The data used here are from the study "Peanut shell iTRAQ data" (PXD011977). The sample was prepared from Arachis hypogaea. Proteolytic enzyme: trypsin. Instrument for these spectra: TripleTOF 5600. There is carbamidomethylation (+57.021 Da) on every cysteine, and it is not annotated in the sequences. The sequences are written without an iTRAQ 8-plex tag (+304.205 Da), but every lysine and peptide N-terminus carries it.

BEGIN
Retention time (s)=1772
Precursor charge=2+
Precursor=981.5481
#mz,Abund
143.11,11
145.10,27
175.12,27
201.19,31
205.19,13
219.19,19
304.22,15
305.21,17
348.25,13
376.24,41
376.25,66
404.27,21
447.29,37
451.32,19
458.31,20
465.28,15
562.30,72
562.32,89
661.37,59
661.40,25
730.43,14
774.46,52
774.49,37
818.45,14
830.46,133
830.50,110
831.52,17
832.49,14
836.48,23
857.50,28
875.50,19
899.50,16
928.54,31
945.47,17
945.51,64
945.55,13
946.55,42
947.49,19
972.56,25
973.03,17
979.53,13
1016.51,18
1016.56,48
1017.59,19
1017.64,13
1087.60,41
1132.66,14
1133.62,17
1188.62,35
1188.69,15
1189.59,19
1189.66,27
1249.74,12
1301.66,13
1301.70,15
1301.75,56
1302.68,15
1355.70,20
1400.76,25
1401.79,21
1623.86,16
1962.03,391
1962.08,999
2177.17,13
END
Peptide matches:
1) AADVITAAN(deam)TAAEVALR, confident, 99%
Mods: deamidation on N9 | Elemental formula: C77[13C]7H144N23[15N]O29 | Monoisotopic mass: 1961.0736 Da | Mass error: +4.1 ppm | Intensity explained: 56% | Bonds covered: 11 of 16 | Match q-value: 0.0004 | Measured neutral mass: 1961.082 Da | Stretches of unproven order: T10-E13, V14-L16
What each peak is: 175.12 [y1]; 348.25 [a1]; 376.25 [b1]; 447.29 [b2]; 458.31 [y4]; 562.32 [b3]; 661.37 [b4]; 774.46 [b5]; 830.46 [y8]; 857.50 [b6-H2O]; 875.50 [b6]; 928.54 [b7-H2O]; 945.51 [y9]; 946.55 [b7]; 972.56 [p-H2O^2+]; 973.03 [p-NH3^2+]; 1017.59 [b8]; 1188.62 [y12]; 1301.70 [y13]; 1400.76 [y14]; 1962.08 [p]